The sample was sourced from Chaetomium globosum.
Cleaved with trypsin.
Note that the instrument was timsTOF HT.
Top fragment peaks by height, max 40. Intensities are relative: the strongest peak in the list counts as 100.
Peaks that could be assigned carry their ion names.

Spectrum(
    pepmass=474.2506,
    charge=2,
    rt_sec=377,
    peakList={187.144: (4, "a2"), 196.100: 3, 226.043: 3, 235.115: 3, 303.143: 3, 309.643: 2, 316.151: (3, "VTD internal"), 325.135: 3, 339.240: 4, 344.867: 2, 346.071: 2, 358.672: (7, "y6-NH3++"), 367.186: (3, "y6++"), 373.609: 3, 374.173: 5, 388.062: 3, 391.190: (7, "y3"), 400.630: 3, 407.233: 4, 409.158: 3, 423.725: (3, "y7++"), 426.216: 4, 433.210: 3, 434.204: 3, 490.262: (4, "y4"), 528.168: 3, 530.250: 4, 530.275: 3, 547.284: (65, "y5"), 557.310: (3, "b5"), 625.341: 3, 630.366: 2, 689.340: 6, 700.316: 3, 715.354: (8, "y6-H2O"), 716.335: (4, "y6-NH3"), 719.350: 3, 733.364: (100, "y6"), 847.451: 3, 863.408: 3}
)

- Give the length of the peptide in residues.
  Length: 8 residues.

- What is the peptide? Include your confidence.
  TIWGVTDR [99%]

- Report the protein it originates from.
  Beta-xylanase (CHGG_10969, Q2GM35), residues 295 to 302.

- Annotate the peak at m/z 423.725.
  mz=423.725; ion=y7++; description=the last 7 residues (IWGVTDR), charge 2+